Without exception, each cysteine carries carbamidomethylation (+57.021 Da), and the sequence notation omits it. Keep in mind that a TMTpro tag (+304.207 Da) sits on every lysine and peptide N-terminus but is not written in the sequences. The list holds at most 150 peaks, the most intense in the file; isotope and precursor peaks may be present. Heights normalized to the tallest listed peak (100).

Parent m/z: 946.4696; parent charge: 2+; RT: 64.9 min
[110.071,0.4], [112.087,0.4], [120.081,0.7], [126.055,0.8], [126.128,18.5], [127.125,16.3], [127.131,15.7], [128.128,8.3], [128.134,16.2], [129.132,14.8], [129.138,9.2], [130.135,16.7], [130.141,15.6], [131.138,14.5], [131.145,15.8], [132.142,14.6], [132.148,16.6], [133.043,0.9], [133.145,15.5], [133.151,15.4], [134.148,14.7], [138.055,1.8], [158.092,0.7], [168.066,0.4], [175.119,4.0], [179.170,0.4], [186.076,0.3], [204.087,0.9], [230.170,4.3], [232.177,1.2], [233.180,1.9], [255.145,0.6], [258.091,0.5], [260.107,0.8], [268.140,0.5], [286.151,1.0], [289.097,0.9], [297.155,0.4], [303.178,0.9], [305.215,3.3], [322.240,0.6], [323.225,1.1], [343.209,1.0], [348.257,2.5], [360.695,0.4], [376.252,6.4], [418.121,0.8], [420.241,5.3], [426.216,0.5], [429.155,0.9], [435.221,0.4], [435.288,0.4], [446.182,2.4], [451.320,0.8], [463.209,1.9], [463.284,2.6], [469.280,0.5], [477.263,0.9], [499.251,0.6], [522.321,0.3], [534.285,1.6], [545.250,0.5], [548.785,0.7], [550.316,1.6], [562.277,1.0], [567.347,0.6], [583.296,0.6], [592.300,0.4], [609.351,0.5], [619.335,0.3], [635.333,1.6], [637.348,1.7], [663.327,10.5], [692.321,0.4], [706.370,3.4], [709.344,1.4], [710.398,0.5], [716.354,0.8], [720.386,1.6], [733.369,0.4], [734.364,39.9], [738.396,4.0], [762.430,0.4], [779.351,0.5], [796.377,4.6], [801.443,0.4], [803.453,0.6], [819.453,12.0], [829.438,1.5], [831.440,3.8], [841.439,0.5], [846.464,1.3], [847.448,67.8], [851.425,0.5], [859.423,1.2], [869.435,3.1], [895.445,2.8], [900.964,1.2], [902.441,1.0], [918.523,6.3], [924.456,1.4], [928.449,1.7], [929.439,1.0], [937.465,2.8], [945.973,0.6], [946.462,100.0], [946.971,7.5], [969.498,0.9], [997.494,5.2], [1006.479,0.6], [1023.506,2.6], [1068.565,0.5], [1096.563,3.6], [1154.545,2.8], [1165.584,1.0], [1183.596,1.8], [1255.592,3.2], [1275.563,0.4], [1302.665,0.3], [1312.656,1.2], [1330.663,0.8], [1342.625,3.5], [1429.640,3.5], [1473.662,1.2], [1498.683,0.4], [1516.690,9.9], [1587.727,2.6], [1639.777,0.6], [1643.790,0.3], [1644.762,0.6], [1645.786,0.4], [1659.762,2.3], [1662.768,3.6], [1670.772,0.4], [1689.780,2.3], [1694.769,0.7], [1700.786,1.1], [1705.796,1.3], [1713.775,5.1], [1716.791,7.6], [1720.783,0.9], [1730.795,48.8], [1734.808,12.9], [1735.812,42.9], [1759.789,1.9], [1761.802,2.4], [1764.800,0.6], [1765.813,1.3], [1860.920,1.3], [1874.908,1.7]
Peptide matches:
1. ASSSTMQVSFVCQR [99%]
Modified residues: only the fixed ones; Theoretical neutral mass: 1890.9253 Da; Precursor mass error: -0.3 ppm; Matched intensity: 43%; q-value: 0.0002; Protein match: Beclin-1 (Becn1, Q91XJ1); Species: Rattus norvegicus; Measured neutral mass: 1890.925 Da; Order taken from the database: none
Peak assignments:
126.13 tag reporter
130.14 tag reporter
132.15 tag reporter
127.13 tag reporter
128.13 tag reporter
131.15 tag reporter
127.13 tag reporter
130.14 tag reporter
133.15 tag reporter
133.15 tag reporter
129.13 tag reporter
134.15 tag reporter
132.14 tag reporter
131.14 tag reporter
1516.69 y13
129.14 tag reporter
128.13 tag reporter
376.25 b1
997.49 b7
796.38 y6
738.40 b5
175.12 y1
1096.56 b8
1342.63 y11
305.22 whole tag
1255.59 y10
869.44 b6
1154.55 y9
937.47 p-18^2
895.45 y7
1023.51 y8
463.28 b2
348.26 a1
446.18 y3-17
463.21 y3
1183.60 b9
637.35 b4
720.39 b5-18
550.32 b3
709.34 y5
1312.66 b10-18
1700.79 b13-17
562.28 y4
1165.58 b9-18
286.15 y2-17
133.04 imm. C(cam)
303.18 y2
969.50 a7
1330.66 b10
120.08 imm. F
158.09 y1-17
1006.48 y8-17
851.43 b6-18
609.35 a4
545.25 y4-17
779.35 y6-17
841.44 a6
1068.57 a8
710.40 a5
435.29 a2
112.09 imm. R-17
692.32 y5-17
1498.68 y13-18
1302.67 a10
522.32 a3
619.34 b4-18

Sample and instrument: The sample is from Rattus norvegicus. Sample conditions: material: hippocampus; time: young adult (8 weeks old at start); tmt mix: ethanol gavage and water gavage rats; fraction: 5. Proteolysis was carried out with trypsin. The mass spectrometer used for acquisition was Q Exactive HF.